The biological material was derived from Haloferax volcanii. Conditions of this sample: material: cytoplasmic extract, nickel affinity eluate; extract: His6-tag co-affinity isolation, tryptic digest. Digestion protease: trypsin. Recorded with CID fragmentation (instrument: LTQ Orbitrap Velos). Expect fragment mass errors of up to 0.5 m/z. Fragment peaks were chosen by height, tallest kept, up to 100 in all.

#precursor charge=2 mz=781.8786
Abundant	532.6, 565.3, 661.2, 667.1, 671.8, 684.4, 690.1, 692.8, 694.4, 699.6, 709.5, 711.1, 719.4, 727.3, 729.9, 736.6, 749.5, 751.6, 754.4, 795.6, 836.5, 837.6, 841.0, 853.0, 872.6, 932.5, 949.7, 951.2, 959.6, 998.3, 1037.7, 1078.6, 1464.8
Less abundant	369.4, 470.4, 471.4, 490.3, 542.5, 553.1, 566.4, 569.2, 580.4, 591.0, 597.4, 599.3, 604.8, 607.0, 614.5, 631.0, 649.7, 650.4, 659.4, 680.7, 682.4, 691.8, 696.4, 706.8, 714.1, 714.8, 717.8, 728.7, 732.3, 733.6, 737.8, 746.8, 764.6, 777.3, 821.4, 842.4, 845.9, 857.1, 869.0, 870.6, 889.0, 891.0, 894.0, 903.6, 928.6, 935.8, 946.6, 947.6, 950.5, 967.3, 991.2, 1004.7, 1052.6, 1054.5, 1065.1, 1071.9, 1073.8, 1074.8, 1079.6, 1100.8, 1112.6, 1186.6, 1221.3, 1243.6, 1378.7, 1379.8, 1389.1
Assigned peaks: [(836.5, "y8"), (690.1, "y14^2+"), (1078.6, "y10"), (661.2, "y13^2+"), (932.5, "y9-NH3"), (949.7, "y9"), (694.4, "y6"), (565.3, "y5"), (837.6, "y8 M+1"), (950.5, "y9 M+1"), (1079.6, "y10 M+1"), (597.4, "b7-NH3"), (1378.7, "y14")]
Hits:
1) AIGN[Deamidated]GAELAAETGMTR | probable
Elemental formula: C63H107N19O25S; Theoretical neutral mass: 1561.7406 Da; Matched intensity: 22%; Backbone bonds with an ion: 7 of 15; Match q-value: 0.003